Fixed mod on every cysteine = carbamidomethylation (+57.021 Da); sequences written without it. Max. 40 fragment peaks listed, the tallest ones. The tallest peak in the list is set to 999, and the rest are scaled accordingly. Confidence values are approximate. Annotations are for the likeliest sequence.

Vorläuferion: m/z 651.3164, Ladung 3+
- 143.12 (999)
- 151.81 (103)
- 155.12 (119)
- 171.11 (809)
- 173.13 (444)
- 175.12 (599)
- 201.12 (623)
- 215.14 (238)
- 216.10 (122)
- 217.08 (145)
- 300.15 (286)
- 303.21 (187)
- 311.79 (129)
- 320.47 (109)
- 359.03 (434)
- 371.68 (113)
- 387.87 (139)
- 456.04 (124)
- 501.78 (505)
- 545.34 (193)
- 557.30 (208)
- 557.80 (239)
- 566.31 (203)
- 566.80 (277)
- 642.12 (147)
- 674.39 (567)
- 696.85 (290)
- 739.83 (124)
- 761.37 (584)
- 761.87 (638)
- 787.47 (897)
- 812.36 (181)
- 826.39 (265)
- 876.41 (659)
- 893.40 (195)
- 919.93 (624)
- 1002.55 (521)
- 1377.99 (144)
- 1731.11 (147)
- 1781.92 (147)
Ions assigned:
173.13: a2
201.12: b2
303.21: y2
696.85: y11^2
761.37: y6
876.41: y14^2
919.93: y15^2
Matches:
* LSTEEAERQFEEAERK - 90%
Calculated monoisotopic mass: 1950.9283 Da
Precursor mass error: -0.5 ppm
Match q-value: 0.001
Protein: Tropomyosin (TRIADDRAFT_51860, B3RL32)
Location: 114-129
Residues the ladder does not order: T3-E5, A6-F10, E11-E14, R15-K16

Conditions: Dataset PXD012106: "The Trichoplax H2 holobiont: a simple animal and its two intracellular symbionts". The sample was taken from Trichoplax sp. H2. Sample details: material: whole animals. For digestion, trypsin was used. Instrument: Q Exactive (fragmentation by HCD).